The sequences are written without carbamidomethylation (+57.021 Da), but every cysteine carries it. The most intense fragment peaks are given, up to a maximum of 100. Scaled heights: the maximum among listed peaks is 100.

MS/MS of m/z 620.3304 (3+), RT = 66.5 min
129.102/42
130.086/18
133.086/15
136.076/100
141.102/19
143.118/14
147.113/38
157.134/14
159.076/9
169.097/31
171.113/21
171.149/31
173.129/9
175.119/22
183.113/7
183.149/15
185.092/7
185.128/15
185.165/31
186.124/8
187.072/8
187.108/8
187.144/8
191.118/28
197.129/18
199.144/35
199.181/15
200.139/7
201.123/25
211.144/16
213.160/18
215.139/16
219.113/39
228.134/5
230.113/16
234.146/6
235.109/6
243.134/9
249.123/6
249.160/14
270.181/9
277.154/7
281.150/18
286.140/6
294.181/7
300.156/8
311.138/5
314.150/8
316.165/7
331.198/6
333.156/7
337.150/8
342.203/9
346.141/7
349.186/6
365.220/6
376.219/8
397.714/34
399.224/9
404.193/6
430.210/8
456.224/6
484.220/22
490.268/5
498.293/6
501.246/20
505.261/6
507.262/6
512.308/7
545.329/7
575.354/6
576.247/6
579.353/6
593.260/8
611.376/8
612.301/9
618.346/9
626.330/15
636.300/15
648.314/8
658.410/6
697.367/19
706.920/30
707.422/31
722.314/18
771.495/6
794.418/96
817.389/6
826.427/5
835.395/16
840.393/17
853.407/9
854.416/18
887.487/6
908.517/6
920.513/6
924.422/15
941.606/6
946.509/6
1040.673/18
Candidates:
1) TGAFSEFLVIPAFNAFK, 99%
Mods: none | Mass error: +1.5 ppm | Intensity explained: 29% | Backbone bonds with an ion: 10 of 16 | Source protein: L-threonine 3-dehydrogenase (tdh, B6ESA4) | Residues: 120-136 | Taxon: Aliivibrio salmonicida | Residues the ladder does not order: T1-G2, F4-E6, F7-L8, V9-I10, F13-N14
Annotation:
y1: 147.11
y2: 294.18
y3: 365.22
y3++: 183.11
y5: 626.33
y6: 697.37
y6++: 349.19
y7: 794.42
y7++: 397.71
b2: 159.08
b3: 230.11
b6: 593.26
b8: 853.41
y1-H2O: 129.10
y1-NH3: 130.09
y2-NH3: 277.15
b7-H2O: 722.31
b8-H2O: 835.40
int PAF: 316.17
int AFN: 333.16
int AFNA: 404.19
int PAFN: 430.21
int PAFNA: 501.25
int PAFNAF: 648.31

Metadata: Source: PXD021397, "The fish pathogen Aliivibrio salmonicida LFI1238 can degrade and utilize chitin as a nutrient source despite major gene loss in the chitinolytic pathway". Sampled organism(s): Aliivibrio salmonicida LFI1238. Experimental condition: strain: LFI1238; medium: minimal medium with 1% beta-chitin as sole carbon source; time: mid-exponential phase. The digest was prepared with trypsin. Mass spectrometer: Q Exactive. Fragmentation method: HCD.